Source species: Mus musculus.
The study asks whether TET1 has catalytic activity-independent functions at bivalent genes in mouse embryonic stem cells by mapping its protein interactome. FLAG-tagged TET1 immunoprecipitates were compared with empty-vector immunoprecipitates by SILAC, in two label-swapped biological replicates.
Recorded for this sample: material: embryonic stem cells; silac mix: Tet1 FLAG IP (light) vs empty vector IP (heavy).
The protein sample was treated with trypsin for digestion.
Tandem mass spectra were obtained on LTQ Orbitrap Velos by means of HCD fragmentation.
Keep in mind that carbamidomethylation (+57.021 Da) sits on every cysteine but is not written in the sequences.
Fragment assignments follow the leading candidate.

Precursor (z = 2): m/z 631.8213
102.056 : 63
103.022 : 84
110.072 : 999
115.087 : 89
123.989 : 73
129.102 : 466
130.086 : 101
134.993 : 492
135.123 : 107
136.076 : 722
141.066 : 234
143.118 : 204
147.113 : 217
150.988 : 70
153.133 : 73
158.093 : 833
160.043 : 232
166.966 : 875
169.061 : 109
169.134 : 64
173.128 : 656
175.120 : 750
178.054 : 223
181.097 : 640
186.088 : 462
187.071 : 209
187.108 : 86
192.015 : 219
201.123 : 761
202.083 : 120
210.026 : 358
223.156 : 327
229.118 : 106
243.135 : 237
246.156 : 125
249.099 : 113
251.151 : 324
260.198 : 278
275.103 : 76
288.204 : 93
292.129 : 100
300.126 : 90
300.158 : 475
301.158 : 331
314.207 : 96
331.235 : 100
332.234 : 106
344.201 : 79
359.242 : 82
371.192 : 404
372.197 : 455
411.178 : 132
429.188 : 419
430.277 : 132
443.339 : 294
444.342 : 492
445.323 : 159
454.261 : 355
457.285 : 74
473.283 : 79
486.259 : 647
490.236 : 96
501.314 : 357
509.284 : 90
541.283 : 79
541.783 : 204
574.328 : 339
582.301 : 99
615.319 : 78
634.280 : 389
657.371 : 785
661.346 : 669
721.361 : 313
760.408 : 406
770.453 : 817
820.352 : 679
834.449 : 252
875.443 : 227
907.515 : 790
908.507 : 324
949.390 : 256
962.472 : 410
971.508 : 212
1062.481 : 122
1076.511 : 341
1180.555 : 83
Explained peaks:
* 175.120 = y_1+ +R
* 246.156 = y_2+ +A
* 473.283 = y_4+ +IN
* 574.328 = y_5+ +T
* 721.361 = y_6+ +M(+15.99)
* 834.449 = y_7+ +L
* 971.508 = y_8+ +H
* 486.259 = y_8++
* 292.129 = b_2+ +YQ
* 429.188 = b_3+ +H
* 158.093 = y_1-NH3+
* 657.371 = y_6-CH4SO+
* 770.453 = y_7-CH4SO+
* 907.515 = y_8-CH4SO+
* 454.261 = y_8-CH4SO++
* 541.283 = y_9-H2O++
* 275.103 = b_2-NH3+
* 411.178 = b_3-H2O+
* 110.072 = H immonium
* 136.076 = Y immonium
Likeliest peptide: YQHLM(+15.99)TINAR
Chance of being right: 99%
Modified residues: oxidation on M5 | Chemical formula: C54H87N17O16S | Calculated monoisotopic mass: 1261.6237 Da | Mass error: +3.4 ppm | Intensity explained: 34% | Protein: SWI/SNF-related matrix-associated actin-dependent regulator of chromatin subfamily A containing DEAD/H box 1 (Smarcad1, Q04692) | Location: 636-645 | Species: Mus musculus | Precursor neutral mass: 1261.628 Da | Stretches of unproven order: Y1-Q2, I7-N8